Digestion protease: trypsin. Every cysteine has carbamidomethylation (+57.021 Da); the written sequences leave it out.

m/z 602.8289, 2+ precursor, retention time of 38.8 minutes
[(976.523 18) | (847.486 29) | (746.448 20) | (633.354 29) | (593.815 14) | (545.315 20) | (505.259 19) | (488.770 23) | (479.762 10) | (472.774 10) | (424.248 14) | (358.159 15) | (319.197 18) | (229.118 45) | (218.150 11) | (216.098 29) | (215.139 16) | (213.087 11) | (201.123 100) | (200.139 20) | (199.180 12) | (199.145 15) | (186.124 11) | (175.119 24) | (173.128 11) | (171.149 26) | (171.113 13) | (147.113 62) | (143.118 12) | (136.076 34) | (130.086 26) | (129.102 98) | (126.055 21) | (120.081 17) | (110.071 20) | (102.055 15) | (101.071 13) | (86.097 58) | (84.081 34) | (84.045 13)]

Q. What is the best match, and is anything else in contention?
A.
1. DLETLKADTAK | probable, 90%

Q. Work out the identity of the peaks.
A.
84.045  immonium E-H2O
84.081  immonium K-NH3
86.097  immonium L/I
102.055  immonium E
129.102  y_1-H2O
130.086  y_1-NH3
147.113  y_1
200.139  y_2-H2O
201.123  a_2
215.139  int. TL
218.150  y_2
229.118  b_2
319.197  y_3
358.159  b_3
424.248  y_8²⁺
479.762  y_9-H2O²⁺
488.770  y_9²⁺
505.259  y_5
545.315  y_10²⁺
593.815  precursor-H2O²⁺
633.354  y_6
746.448  y_7
847.486  y_8
976.523  y_9